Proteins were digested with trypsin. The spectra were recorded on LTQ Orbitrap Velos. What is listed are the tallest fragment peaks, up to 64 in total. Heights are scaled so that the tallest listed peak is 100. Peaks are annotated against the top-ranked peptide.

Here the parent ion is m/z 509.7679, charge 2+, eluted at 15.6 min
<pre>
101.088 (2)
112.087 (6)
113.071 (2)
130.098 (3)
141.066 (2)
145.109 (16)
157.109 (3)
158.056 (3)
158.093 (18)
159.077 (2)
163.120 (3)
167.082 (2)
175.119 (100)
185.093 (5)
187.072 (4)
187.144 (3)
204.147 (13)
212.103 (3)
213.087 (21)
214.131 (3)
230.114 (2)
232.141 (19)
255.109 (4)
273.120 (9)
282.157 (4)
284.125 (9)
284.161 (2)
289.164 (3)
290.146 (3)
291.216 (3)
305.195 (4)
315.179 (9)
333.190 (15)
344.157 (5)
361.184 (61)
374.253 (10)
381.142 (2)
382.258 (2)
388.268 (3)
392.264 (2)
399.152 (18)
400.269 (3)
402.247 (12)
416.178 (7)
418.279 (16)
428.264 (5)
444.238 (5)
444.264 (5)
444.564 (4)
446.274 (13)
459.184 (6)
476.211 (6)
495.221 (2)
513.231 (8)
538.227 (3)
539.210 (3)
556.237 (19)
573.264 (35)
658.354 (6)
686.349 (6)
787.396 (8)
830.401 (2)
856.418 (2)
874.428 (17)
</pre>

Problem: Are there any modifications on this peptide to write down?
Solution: Yes, the peptide has an iTRAQ 4-plex tag on the N-terminus.

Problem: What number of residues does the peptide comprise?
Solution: It contains 8 residues.

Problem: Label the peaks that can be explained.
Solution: immonium R-NH3 = 112.087, cleaved tag = 145.109, y1-H2O = 157.109, y1-NH3 = 158.093, internal DA-CO = 159.077, y1 = 175.119, internal PD-CO = 185.093, internal DA = 187.072, a1 = 204.147, internal PD = 213.087, b1 = 232.141, y2-NH3 = 273.120, internal PDA = 284.125, y2 = 290.146, a2 = 305.195, b2-H2O = 315.179, b2 = 333.190, y3-NH3 = 344.157, y3 = 361.184, internal PDAD = 399.152, a3 = 418.279, b3-H2O = 428.264, b3 = 446.274, y4-NH3 = 459.184, y4 = 476.211, y5-NH3 = 556.237, y5 = 573.264, b5 = 658.354, y6 = 686.349, y7 = 787.396

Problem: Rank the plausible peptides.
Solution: (+144.10)-STLPDADR (confidence 0.99)